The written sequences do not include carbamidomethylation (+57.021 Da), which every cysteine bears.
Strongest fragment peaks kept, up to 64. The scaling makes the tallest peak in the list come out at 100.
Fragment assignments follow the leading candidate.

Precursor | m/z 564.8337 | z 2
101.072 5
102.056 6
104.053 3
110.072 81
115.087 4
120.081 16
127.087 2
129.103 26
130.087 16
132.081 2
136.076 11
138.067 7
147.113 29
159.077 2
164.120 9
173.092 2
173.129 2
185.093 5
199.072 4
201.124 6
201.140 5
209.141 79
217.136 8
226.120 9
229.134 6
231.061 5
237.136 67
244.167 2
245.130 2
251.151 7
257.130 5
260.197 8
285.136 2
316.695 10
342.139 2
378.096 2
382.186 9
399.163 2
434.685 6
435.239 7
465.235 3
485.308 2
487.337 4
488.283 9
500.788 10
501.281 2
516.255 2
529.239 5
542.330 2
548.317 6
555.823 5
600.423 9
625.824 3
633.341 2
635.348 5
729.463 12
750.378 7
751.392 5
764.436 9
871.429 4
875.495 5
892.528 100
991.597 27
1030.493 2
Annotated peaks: y1+ +K at 147.113 | y2+ +I at 260.197 | y4+ +AR at 487.337 | y5+ +I at 600.423 | y6+ +E at 729.463 | y7+ +Y at 892.528 | y8+ +V at 991.597 | b2+ +HV at 237.136 | b4+ +YE at 529.239 | b7++ +IAR at 435.239 | y1-H2O+ at 129.103 | y1-NH3+ at 130.087 | y7-NH3+ at 875.495 | b3-H2O+ at 382.186 | a2+ at 209.141 | p-H2O++ at 555.823 | imm. E at 102.056 | imm. H at 110.072 | imm. Y at 136.076
ID: HVYEIARIK, 0.99
Calculated mass: 1127.6451 Da
Error: +6.8 ppm
Intensity explained: 70%
Protein's organism: Homo sapiens
Measured neutral mass: 1127.653 Da
Order not fixed by the main ion series: A6-R7

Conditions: Organism of origin: Homo sapiens. Conditions of this sample: method: Q Exactive, LC-MS/MS. Protease used: trypsin. Fragmentation type: HCD.